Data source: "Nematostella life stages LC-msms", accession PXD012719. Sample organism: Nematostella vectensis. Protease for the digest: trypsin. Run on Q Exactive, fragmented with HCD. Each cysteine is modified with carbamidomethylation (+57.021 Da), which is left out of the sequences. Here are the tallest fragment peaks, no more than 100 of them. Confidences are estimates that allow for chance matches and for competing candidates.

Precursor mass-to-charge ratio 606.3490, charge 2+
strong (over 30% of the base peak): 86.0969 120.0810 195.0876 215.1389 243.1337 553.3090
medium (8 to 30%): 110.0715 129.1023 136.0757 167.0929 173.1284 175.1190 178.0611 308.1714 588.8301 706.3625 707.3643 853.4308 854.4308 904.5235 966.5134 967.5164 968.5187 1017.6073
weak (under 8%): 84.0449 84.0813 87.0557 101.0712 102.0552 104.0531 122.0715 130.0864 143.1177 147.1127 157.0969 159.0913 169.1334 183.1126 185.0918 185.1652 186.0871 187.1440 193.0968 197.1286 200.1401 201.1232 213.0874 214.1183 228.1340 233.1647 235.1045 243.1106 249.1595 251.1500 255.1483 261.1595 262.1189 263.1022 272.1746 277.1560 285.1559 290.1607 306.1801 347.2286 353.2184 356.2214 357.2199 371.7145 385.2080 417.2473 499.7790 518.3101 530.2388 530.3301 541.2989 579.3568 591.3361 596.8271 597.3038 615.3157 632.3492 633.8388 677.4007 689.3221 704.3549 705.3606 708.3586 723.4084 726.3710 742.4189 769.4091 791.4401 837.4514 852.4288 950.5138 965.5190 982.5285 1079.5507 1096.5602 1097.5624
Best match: GHLLNFIIER (99%)
PTMs: none; Molecular formula: C56H90N16O14; Monoisotopic mass: 1210.6822 Da; Precursor mass error: +1.0 ppm; Matched intensity: 35%; Cleavages seen: 7 of 9; Neutral mass: 1210.683 Da
Peak annotations: [(175.1190, "y1+ +R"), (417.2473, "y3+ +IE"), (530.3301, "y4+ +I"), (677.4007, "y5+ +F"), (791.4401, "y6+ +N"), (904.5235, "y7+ +L"), (1017.6073, "y8+ +L"), (195.0876, "b2+ +GH"), (308.1714, "b3+ +L"), (290.1607, "b3-H2O+"), (167.0929, "a2+"), (84.0449, "imm. E-H2O"), (86.0969, "imm. L/I"), (87.0557, "imm. N"), (102.0552, "imm. E"), (110.0715, "imm. H"), (120.0810, "imm. F")]